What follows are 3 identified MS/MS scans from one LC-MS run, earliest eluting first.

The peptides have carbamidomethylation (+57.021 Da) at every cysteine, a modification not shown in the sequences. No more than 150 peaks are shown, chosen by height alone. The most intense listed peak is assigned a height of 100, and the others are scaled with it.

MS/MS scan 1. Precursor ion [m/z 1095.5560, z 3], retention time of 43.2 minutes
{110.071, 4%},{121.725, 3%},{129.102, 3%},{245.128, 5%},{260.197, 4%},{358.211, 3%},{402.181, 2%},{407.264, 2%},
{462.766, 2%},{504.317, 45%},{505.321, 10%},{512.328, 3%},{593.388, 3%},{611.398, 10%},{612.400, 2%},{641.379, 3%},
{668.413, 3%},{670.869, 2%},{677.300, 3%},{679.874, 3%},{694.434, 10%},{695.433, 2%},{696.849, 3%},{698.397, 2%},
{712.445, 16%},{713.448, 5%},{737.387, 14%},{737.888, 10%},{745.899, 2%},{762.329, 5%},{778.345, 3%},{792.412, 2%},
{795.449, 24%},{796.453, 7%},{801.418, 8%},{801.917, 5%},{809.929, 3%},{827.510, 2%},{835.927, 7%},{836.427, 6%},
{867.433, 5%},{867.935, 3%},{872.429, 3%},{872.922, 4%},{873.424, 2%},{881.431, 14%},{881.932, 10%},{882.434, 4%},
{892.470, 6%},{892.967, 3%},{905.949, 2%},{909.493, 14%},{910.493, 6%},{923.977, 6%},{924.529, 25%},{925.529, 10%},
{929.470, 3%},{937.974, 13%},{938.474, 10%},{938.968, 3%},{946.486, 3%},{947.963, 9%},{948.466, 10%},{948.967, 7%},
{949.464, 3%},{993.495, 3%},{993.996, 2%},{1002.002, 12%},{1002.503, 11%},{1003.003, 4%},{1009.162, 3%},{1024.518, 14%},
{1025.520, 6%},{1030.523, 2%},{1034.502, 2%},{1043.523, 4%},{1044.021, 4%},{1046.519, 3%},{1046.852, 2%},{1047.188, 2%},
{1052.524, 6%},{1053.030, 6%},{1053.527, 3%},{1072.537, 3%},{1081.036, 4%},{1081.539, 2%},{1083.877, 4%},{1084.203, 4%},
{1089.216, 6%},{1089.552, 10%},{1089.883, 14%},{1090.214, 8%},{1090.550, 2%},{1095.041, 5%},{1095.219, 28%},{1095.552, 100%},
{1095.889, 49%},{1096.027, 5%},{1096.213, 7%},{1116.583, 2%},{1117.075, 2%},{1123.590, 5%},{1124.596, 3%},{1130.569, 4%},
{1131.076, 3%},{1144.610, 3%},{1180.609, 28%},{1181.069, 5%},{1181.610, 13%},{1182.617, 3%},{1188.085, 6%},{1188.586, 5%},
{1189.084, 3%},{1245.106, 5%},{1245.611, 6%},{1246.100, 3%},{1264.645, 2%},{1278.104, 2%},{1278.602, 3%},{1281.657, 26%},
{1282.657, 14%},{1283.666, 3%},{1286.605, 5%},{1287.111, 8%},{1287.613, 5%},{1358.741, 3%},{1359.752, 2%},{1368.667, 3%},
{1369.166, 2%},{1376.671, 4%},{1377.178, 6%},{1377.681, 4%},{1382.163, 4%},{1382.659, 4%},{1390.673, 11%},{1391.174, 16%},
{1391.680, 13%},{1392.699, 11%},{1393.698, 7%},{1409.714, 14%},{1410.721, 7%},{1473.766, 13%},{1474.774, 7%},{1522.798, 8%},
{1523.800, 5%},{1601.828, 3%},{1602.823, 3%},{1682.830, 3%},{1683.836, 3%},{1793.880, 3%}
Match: LRNKVTPN[+0.9840]GYTLDQCIQTGVDNPGHPFIK with an M+1 precursor
Reliability: 90%
Modifications: deamidation on N8
Bond coverage: 21 of 28
Peak labels:
immonium H 110.071
y1-H2O 129.102
internal-PF 245.128
y2 260.197
internal-PFI 358.211
internal-QCI 402.181
y3 407.264
b8 2+ 462.766
y4 504.317
y4 iso1 505.321
b4 512.328
b5-H2O 593.388
b5 611.398
b5 iso1 612.400
y5 641.379
b12-H2O 2+ 670.869
b12 2+ 679.874
b6-H2O 694.434
b6-H2O iso1 695.433
y13-NH3 2+ 696.849
y6 698.397
b6 712.445
b6 iso1 713.448
b13 2+ 737.387
b13 2+ iso1 737.888
b14-H2O 2+ 792.412
y7 795.449
y7 iso1 796.453
b14 2+ 801.418
b14 2+ iso1 801.917
b15-H2O 2+ 872.429
b15-NH3 2+ 872.922
b15-NH3 2+ iso1 873.424
b15 2+ 881.431
b15 2+ iso1 881.932
b15 2+ iso2 882.434
y8-NH3 892.470
y16 2+ 905.949
y8 909.493
y8 iso1 910.493
b8 924.529
b8 iso1 925.529
b16 2+ 937.974
b16 2+ iso1 938.474
b16 2+ iso2 938.968
b17-NH3 2+ 993.495
b17-NH3 2+ iso1 993.996
b17 2+ 1002.002
b17 2+ iso1 1002.503
b17 2+ iso2 1003.003
y9 1024.518
y9 iso1 1025.520
b18-H2O 2+ 1043.523
b18-H2O 2+ iso1 1044.021
b18 2+ 1052.524
b18 2+ iso1 1053.030
b18 2+ iso2 1053.527
b19 2+ 1081.036
b19 2+ iso1 1081.539
prec-H2O 3+ 1089.216
prec-H2O 3+ iso1 1089.552
prec-H2O 3+ iso2 1089.883
prec-H2O 3+ iso3 1090.214
prec 3+ 1095.219
prec 3+ iso1 1095.552
prec 3+ iso2 1095.889
y10 1123.590
y10 iso1 1124.596
b20 2+ 1130.569
b20 2+ iso1 1131.076
b10 1144.610
y11 1180.609
y11 iso1 1181.610
y11 iso2 1182.617
b21 2+ 1188.085
b21 2+ iso1 1188.586
b21 2+ iso2 1189.084
b22 2+ 1245.106
b22 2+ iso1 1245.611
y23-NH3 2+ 1278.104
y23-NH3 2+ iso1 1278.602
y12 1281.657
y12 iso1 1282.657
y12 iso2 1283.666
y23 2+ 1286.605
y23 2+ iso1 1287.111
y23 2+ iso2 1287.613
b12 1358.741
b12 iso1 1359.752
b25-NH3 2+ 1382.163
b25-NH3 2+ iso1 1382.659
b25 2+ 1390.673
b25 2+ iso1 1391.174
b25 2+ iso2 1391.680
y13 1409.714
y13 iso1 1410.721
b13 1473.766
b13 iso1 1474.774
y14 1522.798
y14 iso1 1523.800
b14 1601.828
b14 iso1 1602.823
y15 1682.830
y15 iso1 1683.836

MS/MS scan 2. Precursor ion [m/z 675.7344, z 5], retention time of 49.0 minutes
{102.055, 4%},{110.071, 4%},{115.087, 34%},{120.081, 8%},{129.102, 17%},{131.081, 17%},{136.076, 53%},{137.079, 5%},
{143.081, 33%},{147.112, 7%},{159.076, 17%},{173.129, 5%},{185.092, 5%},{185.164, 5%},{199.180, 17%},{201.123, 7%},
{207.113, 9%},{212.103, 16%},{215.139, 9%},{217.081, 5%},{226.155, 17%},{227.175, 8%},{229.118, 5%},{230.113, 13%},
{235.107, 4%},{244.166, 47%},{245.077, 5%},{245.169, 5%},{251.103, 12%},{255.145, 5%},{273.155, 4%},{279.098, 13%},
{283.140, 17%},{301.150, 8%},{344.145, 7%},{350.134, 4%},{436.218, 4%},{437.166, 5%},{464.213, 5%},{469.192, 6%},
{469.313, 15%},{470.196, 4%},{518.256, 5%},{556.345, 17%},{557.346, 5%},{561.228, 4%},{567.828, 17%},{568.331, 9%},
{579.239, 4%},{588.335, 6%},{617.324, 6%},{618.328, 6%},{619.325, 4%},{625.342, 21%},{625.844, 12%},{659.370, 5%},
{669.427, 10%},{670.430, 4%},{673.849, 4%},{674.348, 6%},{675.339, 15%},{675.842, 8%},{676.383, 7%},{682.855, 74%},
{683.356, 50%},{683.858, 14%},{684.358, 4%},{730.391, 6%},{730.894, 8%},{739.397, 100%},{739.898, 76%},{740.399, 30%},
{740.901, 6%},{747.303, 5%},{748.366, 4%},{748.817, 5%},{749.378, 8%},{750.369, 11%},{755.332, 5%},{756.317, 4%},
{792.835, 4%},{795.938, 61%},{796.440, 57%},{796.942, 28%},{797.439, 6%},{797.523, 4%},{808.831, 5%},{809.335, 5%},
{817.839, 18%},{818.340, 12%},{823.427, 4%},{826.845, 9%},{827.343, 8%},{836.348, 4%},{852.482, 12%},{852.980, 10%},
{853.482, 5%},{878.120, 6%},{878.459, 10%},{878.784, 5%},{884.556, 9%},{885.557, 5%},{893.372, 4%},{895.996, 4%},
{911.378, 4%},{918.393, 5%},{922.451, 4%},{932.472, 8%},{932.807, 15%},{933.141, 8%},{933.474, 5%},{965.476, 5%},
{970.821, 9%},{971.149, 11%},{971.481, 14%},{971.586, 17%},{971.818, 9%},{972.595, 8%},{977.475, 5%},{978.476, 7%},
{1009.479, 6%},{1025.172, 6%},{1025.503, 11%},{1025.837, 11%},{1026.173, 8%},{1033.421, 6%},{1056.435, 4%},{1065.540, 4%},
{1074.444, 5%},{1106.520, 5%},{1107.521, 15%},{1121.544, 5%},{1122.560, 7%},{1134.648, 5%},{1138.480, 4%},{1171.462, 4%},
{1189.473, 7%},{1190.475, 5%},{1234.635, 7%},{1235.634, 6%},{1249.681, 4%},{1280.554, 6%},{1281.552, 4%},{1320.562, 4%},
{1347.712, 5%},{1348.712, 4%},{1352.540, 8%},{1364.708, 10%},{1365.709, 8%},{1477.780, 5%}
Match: AASAYDYGSSHGLTDSSLLLDDYSSKLSPKPK with an M+1 precursor
Reliability: 99%
Modifications: none
Bond coverage: 23 of 31
Peak labels:
immonium H 110.071
a2 115.087
y1-H2O 129.102
internal-AS-CO 131.081
immonium Y 136.076
immonium Y iso1 137.079
b2 143.081
y1 147.112
internal-AS 159.076
internal-SL-CO 173.129
internal-SP 185.092
internal-LL-CO 199.180
internal-SL 201.123
internal-AY-CO 207.113
b3-H2O 212.103
internal-LT 215.139
internal-TD 217.081
y2-H2O 226.155
internal-LL 227.175
internal-LD 229.118
b3 230.113
internal-AY 235.107
y2 244.166
y2 iso1 245.169
internal-YS 251.103
a4 273.155
internal-YD 279.098
b4-H2O 283.140
b4 301.150
internal-LDD 344.145
internal-AYD 350.134
a5 436.218
internal-SAYD 437.166
b5 464.213
y4 469.313
y5 556.345
y5 iso1 557.346
b6-H2O 561.228
y10 2+ 567.828
y10 2+ iso1 568.331
b6 579.239
y11 2+ 625.342
y11 2+ iso1 625.844
y6 669.427
y6 iso1 670.430
y12-H2O 2+ 673.849
y12-H2O 2+ iso1 674.348
y12 2+ 682.855
y12 2+ iso1 683.356
y12 2+ iso2 683.858
y12 2+ iso3 684.358
y13-H2O 2+ 730.391
y13-H2O 2+ iso1 730.894
y13 2+ 739.397
y13 2+ iso1 739.898
y13 2+ iso2 740.399
y13 2+ iso3 740.901
b15 2+ 748.817
y14 2+ 795.938
y14 2+ iso1 796.440
y14 2+ iso2 796.942
y14 2+ iso3 797.439
y7 797.523
b17-H2O 2+ 826.845
b17-H2O 2+ iso1 827.343
y15 2+ 852.482
y15 2+ iso1 852.980
y15 2+ iso2 853.482
y25 3+ 878.120
y25 3+ iso1 878.459
y8 884.556
y8 iso1 885.557
y16 2+ 895.996
y26 3+ 932.472
y26 3+ iso1 932.807
y26 3+ iso2 933.141
y26 3+ iso3 933.474
y27 3+ 970.821
y27 3+ iso1 971.149
y27 3+ iso2 971.481
y9 971.586
y27 3+ iso3 971.818
y9 iso1 972.595
y28 3+ 1025.172
y28 3+ iso1 1025.503
y28 3+ iso2 1025.837
y28 3+ iso3 1026.173
y10 1134.648
y11 1249.681
b13 1280.554
b13 iso1 1281.552
y12 1364.708
y12 iso1 1365.709
y13 1477.780

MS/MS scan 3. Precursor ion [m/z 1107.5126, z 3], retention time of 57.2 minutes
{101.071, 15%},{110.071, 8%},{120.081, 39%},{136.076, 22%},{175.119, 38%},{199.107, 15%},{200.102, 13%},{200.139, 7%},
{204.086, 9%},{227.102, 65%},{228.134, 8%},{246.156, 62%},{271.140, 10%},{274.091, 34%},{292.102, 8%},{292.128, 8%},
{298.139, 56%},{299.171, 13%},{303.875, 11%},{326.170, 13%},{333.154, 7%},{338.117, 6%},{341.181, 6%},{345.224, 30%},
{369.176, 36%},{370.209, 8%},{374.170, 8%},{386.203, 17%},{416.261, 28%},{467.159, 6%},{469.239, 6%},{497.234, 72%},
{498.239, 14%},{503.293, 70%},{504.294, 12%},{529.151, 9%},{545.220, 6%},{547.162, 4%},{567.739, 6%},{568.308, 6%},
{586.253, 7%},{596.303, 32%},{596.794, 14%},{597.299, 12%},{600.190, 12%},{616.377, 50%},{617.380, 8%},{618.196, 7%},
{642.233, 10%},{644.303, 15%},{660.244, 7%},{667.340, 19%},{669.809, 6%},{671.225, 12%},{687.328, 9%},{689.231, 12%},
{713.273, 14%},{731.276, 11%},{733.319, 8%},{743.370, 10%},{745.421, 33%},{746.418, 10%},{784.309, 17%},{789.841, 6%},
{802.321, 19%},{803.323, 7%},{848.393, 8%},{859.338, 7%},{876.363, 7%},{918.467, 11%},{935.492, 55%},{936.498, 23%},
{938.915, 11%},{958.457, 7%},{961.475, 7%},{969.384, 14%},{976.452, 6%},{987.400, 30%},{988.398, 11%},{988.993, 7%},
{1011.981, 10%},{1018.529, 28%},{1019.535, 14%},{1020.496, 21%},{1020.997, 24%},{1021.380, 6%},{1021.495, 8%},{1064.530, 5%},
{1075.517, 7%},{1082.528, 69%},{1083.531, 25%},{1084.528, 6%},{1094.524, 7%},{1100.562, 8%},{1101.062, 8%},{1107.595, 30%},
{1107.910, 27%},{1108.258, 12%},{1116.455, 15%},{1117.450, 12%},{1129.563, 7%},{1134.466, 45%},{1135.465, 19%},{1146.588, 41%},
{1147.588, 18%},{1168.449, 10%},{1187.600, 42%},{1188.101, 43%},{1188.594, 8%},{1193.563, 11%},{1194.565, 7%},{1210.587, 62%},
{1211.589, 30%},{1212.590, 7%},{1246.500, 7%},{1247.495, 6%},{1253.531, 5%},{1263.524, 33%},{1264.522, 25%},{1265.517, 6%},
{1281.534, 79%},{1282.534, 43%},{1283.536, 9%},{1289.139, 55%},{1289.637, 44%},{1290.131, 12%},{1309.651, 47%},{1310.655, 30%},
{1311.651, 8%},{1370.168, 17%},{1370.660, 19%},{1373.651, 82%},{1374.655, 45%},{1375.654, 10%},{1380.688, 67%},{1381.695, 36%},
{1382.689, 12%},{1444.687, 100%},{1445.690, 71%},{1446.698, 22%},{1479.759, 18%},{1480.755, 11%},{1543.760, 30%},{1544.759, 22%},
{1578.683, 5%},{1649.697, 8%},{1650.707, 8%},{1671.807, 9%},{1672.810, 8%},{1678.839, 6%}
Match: LSGGDDDAAGQFFPEAAQVAYQM[+15.9949]W[+3.9949]ELSAVAR
Reliability: 90%
Modifications: oxidation on M23 and oxidation to kynurenine on W24
Bond coverage: 22 of 30
Peak labels:
immonium Q 101.071
immonium F 120.081
immonium Y 136.076
y1 175.119
internal-PE-CO 199.107
internal-AQ 200.102
internal-QV-CO 200.139
internal-PE 227.102
internal-QV 228.134
y2 246.156
internal-AAQ 271.140
internal-YQ 292.128
internal-PEA 298.139
internal-AQV 299.171
internal-GQF 333.154
internal-M[+15.9949]W[+3.9949] 338.117
y3 345.224
internal-PEAA 369.176
internal-AAQV 370.209
internal-FPE 374.170
y4 416.261
internal-M[+15.9949]W[+3.9949]E 467.159
internal-PEAAQ 497.234
internal-PEAAQ iso1 498.239
y5 503.293
y5 iso1 504.294
b6 545.220
internal-PEAAQV 596.303
y10-H2O 2+ 596.794
y10-H2O 2+ iso1 597.299
y6 616.377
y6 iso1 617.380
b7-H2O 642.233
b7 660.244
y11 2+ 687.328
b8-H2O 713.273
b8 731.276
y7 745.421
y7 iso1 746.418
b9-H2O 784.309
b9 802.321
b9 iso1 803.323
b10 859.338
y8-NH3 918.467
y8 935.492
y8 iso1 936.498
b11-H2O 969.384
b11 987.400
b11 iso1 988.398
y18-NH3 2+ 1011.981
y9-CH4SO 1018.529
y9-CH4SO iso1 1019.535
y18 2+ 1020.496
y18 2+ iso1 1020.997
y18 2+ iso2 1021.495
y9 1082.528
y9 iso1 1083.531
y9 iso2 1084.528
b12-H2O 1116.455
b12-H2O iso1 1117.450
b12 1134.466
b12 iso1 1135.465
y10-CH4SO 1146.588
y10-CH4SO iso1 1147.588
y10-NH3 1193.563
y10-NH3 iso1 1194.565
y10 1210.587
y10 iso1 1211.589
y10 iso2 1212.590
b13-H2O 1263.524
b13-H2O iso1 1264.522
b13-H2O iso2 1265.517
b13 1281.534
b13 iso1 1282.534
b13 iso2 1283.536
y11-CH4SO 1309.651
y11-CH4SO iso1 1310.655
y11-CH4SO iso2 1311.651
y11 1373.651
y11 iso1 1374.655
y11 iso2 1375.654
y12-CH4SO 1380.688
y12-CH4SO iso1 1381.695
y12-CH4SO iso2 1382.689
y12 1444.687
y12 iso1 1445.690
y12 iso2 1446.698
y13-CH4SO 1479.759
y13-CH4SO iso1 1480.755
y13 1543.760
y13 iso1 1544.759
b17 1649.697
b17 iso1 1650.707
y14 1671.807
y14 iso1 1672.810

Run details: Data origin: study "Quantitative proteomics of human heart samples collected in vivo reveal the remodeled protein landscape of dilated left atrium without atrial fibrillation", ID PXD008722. The sample derives from Homo sapiens. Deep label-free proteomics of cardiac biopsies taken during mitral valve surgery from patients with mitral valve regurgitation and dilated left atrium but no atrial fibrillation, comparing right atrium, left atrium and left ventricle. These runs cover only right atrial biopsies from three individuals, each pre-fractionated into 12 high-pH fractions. Conditions of this sample: material: right atrium biopsy; clinical group: mitral valve regurgitation; fraction: 2. Cleaved with trypsin. Acquisition details: instrument Q Exactive, fragmentation HCD.